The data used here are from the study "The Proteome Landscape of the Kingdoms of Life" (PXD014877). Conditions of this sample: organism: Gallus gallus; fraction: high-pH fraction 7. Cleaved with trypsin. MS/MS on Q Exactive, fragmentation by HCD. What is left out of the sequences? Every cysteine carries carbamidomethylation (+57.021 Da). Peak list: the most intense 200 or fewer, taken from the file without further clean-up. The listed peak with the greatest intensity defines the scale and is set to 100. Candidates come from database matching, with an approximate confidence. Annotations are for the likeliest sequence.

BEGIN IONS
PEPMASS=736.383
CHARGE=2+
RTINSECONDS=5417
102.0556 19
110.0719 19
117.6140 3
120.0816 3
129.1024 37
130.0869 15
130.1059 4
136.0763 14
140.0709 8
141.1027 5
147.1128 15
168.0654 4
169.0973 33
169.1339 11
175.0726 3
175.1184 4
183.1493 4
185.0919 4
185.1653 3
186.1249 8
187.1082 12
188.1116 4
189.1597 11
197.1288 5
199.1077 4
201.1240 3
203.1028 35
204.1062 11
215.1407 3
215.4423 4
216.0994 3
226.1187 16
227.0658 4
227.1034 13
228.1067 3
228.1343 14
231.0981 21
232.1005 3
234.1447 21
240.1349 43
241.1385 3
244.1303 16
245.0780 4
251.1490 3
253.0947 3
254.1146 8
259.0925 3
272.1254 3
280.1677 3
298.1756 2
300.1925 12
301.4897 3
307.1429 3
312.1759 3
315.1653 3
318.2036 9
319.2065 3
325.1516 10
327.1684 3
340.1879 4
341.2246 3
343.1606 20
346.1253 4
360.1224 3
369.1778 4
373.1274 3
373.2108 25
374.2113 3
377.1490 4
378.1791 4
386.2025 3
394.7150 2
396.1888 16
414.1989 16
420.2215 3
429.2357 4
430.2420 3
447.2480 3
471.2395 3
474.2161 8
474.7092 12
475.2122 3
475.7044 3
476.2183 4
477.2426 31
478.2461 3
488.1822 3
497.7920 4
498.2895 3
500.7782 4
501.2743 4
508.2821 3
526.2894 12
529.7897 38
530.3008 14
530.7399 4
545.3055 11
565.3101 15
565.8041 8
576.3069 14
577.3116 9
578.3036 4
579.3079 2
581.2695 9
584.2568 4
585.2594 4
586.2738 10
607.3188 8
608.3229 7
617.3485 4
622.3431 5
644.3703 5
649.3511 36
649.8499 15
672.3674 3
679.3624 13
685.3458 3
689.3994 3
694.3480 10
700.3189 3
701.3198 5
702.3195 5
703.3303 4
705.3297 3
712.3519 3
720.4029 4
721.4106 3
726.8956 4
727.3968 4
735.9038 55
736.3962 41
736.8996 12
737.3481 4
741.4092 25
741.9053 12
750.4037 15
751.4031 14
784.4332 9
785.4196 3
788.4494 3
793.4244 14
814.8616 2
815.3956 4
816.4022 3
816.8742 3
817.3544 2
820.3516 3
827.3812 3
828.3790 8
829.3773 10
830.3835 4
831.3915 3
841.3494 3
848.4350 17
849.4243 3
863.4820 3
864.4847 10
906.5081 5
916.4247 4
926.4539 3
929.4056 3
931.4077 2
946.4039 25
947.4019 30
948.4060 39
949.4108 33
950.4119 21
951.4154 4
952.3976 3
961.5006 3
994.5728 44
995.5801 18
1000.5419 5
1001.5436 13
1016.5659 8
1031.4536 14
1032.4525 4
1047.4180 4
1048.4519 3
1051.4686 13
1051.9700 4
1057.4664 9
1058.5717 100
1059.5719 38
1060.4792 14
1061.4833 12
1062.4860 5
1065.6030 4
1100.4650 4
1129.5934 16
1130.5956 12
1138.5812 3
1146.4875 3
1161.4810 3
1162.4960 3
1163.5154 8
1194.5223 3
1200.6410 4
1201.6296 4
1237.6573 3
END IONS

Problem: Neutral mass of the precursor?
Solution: By the relation M = (m/z − 1.00728) × 2, M is 1470.751 Da.

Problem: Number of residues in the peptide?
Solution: 17 residues in total.

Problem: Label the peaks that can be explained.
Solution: y1 +K (147.11) | y7 (545.31) | y8 +V (644.37) | y10 +GM[Oxidation] (848.44) | y11 +L (961.50) | y12 +P (1058.57) | y12²⁺ (529.79) | y13 +A (1129.59) | y13²⁺ (565.31) | y14 +A (1200.64) | y15²⁺ +P (649.35) | b2 +SS (175.07) | b3 +P (272.13) | b4 +A (343.16) | b5 +A (414.20) | b9 (828.38) | y1-H2O (129.10) | y1-NH3 (130.09) | y3-NH3 (300.19) | y10-CH4SO (784.43) | y12-CH4SO (994.57) | y12-CH4SO²⁺ (497.79) | y13-CH4SO (1065.60) | y15-CH4SO²⁺ (617.35) | b3-H2O (254.11) | b4-H2O (325.15) | b5-H2O (396.19) | a3 (244.13) | a4 (315.17) | a5 (386.20) | int. GGL (228.13) | int. PAA (240.13) | int. SPAA (327.17) | y1-H2O iso1 (130.11) | int. PAA iso1 (241.14) | y12-CH4SO²⁺ iso1 (498.29) | y15²⁺ iso1 (649.85) | y12-CH4SO iso1 (995.58) | y12 iso1 (1059.57) | y13 iso1 (1130.60)

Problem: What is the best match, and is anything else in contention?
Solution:
1. SSPAAPLGM[Oxidation]VGGGGGLK (99%)

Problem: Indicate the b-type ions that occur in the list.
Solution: b2, b3, b4, b5 and b9.

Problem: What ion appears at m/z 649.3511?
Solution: m/z 649.3511 is assigned as y15²⁺, that is, the last 15 residues (PAAPLGMVGGGGGLK), charge 2+.

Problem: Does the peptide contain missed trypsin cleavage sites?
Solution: Missed cleavages: none.

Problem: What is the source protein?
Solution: Paraspeckle component 1 (PSPC1, Q5ZK88, Gallus gallus), residues 15 to 31.